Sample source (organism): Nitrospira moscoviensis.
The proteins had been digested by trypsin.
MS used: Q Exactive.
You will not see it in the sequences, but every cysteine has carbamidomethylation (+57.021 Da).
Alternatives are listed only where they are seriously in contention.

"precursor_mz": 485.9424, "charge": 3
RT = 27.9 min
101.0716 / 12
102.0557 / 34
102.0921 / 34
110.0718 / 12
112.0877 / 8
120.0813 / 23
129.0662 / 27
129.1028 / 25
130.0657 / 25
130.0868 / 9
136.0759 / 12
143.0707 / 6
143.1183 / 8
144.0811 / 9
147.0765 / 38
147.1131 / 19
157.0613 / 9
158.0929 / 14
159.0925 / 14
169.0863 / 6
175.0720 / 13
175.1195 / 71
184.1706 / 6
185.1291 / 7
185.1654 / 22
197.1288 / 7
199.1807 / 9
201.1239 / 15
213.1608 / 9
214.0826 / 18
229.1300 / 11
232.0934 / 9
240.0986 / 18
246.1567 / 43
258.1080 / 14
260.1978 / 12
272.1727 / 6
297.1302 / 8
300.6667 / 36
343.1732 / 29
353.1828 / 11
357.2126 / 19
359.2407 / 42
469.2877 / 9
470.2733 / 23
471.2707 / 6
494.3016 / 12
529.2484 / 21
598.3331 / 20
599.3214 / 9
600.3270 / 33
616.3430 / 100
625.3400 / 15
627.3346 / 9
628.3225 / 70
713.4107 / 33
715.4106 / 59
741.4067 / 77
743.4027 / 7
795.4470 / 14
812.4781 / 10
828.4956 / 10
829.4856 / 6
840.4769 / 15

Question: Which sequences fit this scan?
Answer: ADRWVLVEQLAR
Confidence in the match: almost certain, 99%
Next best: nothing close

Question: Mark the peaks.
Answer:
m/z 101.0716: imm. Q
m/z 102.0557: imm. E
m/z 112.0877: imm. R-NH3
m/z 158.0929: y1-NH3
m/z 159.0925: imm. W
m/z 175.1195: y1
m/z 185.1291: internal-LA
m/z 185.1654: internal-VL-CO
m/z 213.1608: internal-VL
m/z 229.1300: y2-NH3
m/z 240.0986: internal-EQ-H2O
m/z 246.1567: y2
m/z 258.1080: internal-EQ
m/z 343.1732: b3
m/z 359.2407: y3
m/z 469.2877: y4-H2O
m/z 470.2733: y4-NH3
m/z 529.2484: b4
m/z 598.3331: y5-H2O
m/z 599.3214: y5-NH3
m/z 600.3270: a5
m/z 616.3430: y5
m/z 628.3225: b5
m/z 713.4107: a6
m/z 715.4106: y6
m/z 741.4067: b6
m/z 812.4781: a7
m/z 828.4956: y7
m/z 840.4769: b7

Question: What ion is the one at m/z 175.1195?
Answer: mz=175.1195; ion=y1; description=the last residue (R), charge 1+